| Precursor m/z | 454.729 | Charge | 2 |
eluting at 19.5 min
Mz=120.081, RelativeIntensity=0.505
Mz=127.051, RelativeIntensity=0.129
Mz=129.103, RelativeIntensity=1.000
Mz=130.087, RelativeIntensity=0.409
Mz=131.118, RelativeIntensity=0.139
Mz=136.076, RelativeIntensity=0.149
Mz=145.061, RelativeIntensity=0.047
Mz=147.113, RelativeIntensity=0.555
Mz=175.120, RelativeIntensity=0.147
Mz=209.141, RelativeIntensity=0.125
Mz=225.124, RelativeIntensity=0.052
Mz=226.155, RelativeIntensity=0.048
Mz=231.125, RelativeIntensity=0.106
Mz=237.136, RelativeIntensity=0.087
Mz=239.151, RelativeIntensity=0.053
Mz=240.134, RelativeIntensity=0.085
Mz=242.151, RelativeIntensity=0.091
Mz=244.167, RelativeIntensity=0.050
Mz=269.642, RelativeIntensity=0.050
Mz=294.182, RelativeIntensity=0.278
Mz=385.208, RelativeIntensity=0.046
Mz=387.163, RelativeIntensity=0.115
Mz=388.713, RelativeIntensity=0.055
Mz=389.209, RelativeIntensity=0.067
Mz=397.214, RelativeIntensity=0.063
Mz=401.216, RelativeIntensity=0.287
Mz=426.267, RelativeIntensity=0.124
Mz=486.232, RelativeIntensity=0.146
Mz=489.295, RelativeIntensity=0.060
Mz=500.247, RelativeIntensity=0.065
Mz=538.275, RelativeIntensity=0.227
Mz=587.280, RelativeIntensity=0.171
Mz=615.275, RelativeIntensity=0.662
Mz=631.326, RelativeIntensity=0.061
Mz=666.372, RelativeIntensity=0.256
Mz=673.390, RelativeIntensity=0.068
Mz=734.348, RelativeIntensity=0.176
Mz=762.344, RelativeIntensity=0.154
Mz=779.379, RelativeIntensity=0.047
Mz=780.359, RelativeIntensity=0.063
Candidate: DRDVEFK (99%)
Elemental formula: C39H61N11O14; Explained intensity: 61%; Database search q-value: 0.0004; Protein: histidine kinase (Ferpe_0203, H9UA11); Residues: 160-166
Annotated peaks:
immonium F: 120.081
y(1)-H2O: 129.103
y(1)-NH3: 130.087
y(1): 147.113
y(2): 294.182
b(3): 387.163
y(6) 2+: 397.214
b(4): 486.232
int. RDVE: 500.247
a(5): 587.280
b(5): 615.275
a(6): 734.348
b(6): 762.344

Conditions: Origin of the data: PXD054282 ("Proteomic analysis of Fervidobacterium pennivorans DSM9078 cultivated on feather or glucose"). Organism of origin: Fervidobacterium pennivorans DSM 9078. Experimental condition: strain: DSM 9078; genome: CP003260. Cleavage enzyme: trypsin. Tandem mass spectra were obtained on Orbitrap Exploris 480.